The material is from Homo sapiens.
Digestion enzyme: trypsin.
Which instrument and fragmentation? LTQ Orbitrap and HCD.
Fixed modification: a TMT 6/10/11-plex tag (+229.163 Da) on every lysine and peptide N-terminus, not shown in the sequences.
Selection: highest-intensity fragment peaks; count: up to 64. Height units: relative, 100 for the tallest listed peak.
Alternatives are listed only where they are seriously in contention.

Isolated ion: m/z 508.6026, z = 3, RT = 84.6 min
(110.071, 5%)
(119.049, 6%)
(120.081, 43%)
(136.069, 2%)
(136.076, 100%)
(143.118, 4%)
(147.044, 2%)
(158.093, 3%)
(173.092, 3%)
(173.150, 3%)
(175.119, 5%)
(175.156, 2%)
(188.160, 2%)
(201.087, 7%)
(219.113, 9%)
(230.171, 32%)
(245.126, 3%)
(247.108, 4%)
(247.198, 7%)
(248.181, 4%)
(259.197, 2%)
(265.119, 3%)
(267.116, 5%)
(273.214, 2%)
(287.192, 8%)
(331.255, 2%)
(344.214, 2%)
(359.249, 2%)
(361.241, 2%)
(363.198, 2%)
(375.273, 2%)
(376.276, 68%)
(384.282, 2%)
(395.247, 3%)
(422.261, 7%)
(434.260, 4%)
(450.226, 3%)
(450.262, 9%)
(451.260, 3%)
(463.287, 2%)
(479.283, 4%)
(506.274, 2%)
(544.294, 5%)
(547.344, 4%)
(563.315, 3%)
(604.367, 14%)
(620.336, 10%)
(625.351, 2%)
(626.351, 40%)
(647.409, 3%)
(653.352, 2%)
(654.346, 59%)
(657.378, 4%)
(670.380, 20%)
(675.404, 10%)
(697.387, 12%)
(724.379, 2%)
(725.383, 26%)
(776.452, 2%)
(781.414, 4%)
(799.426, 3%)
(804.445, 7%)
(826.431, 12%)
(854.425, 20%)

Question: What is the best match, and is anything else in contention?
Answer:
- GYGFAEYMK (confidence 0.98)

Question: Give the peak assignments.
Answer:
120.081  imm F
136.076  imm Y
173.092  int(AE-CO)
201.087  int(AE)
219.113  int(FA)
230.171  whole tag
259.197  a1
287.192  b1
359.249  y1-NH3
376.276  y1
422.261  a2
479.283  a3
626.351  a4
653.352  y3-NH3
654.346  b4
670.380  y3
697.387  a5
725.383  b5
781.414  y4-H2O
799.426  y4
826.431  a6
854.425  b6